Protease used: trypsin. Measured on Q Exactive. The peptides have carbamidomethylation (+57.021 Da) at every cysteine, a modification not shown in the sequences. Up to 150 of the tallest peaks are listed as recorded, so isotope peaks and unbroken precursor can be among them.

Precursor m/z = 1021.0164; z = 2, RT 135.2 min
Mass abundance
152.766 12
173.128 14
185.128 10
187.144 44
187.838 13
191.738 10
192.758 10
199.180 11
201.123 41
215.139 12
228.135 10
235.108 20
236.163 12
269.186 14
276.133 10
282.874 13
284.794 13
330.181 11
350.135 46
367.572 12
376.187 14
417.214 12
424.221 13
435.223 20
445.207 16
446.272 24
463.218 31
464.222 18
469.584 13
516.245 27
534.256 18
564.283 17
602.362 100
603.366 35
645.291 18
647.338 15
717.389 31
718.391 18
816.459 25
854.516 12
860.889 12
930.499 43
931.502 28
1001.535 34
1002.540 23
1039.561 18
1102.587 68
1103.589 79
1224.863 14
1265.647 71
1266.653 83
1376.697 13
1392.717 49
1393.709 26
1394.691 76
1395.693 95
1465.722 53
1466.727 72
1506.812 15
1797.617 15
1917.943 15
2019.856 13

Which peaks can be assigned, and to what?
446.272 y4, 602.362 y6, 717.389 y7, 816.459 y8, 930.499 y9, 1001.535 y10, 1102.587 y11, 1265.647 y12, 1394.691 y13, 1465.722 y14, 201.123 b2, 463.218 b4, 647.338 b6, 330.181 b3-H2O, 445.207 b4-H2O, 173.128 a2, 435.223 a4, 185.128 internal LA, 187.144 internal TL-CO, 215.139 internal TL, 235.108 internal SF, 350.135 internal SFD, 376.187 internal FDL, 464.222 b4 13C, 603.366 y6 13C, 718.391 y7 13C, 931.502 y9 13C, 1002.540 y10 13C, 1103.589 y11 13C, 1266.653 y12 13C, 1395.693 y13 13C, 1466.727 y14 13C

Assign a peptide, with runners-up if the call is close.
ISFDLAEYTANVDGVGTLR, near certain

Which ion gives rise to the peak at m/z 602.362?
Identity of m/z 602.362: y6 - the last 6 residues (GVGTLR), charge 1+.

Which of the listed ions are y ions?
y4, y6, y7, y8, y9, y10, y11, y12, y13 and y14.